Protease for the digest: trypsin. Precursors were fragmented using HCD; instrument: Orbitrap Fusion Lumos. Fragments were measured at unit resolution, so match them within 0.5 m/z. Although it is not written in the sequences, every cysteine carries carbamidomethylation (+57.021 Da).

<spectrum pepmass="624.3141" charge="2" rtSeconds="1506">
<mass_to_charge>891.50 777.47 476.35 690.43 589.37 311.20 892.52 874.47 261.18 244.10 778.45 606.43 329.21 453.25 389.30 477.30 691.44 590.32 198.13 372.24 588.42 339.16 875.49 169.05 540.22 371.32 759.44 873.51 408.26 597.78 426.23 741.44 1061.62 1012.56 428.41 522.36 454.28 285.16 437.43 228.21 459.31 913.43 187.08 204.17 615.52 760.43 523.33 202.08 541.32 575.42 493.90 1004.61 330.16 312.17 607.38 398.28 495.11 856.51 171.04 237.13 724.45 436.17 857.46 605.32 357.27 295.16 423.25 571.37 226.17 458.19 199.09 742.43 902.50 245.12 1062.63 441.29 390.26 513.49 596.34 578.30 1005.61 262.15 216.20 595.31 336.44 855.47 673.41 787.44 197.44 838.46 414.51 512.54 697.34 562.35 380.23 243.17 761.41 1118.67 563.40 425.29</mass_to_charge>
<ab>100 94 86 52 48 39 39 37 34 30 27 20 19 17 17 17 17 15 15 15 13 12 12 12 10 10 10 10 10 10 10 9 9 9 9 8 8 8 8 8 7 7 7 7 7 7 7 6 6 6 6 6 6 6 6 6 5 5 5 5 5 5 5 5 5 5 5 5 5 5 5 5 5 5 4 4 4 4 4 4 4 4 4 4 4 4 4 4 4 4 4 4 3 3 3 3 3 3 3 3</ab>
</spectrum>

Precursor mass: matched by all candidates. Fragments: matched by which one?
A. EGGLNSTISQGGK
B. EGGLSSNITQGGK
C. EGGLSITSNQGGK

EGGLNSTISQGGK (A). Match counts for b and y ions: 15 for A, 10 for B and 13 for C.

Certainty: 0.99
Marked peaks:
- y2, 204.17
- y3, 261.18
- y4, 389.30
- y5, 476.35
- y6, 589.37
- y7, 690.43
- y8, 777.47
- y9, 891.50
- y10, 1004.61
- y11, 1061.62
- y12, 1118.67
- b2, 187.08
- b3, 244.10
- b4, 357.27
- y3-H2O, 243.17
- y4-H2O, 371.32
- y4-NH3, 372.24
- y5-NH3, 459.31
- y6-H2O, 571.37
- y7-NH3, 673.41
- y8-H2O, 759.44
- y9-H2O, 873.51
- y9-NH3, 874.47
- y11-H2O++, 522.36
- b2-H2O, 169.05
- b3-H2O, 226.17
- b4-H2O, 339.16
- b5-H2O, 453.25
- b6-H2O, 540.22
- a3, 216.20
- a4, 329.21
- y4 isotope, 390.26
- y5 isotope, 477.30
- y6 isotope, 590.32
- y7 isotope, 691.44
- y8 isotope, 778.45
- y9-NH3 isotope, 875.49
- y9 isotope, 892.52
- y10 isotope, 1005.61
- y11 isotope, 1062.63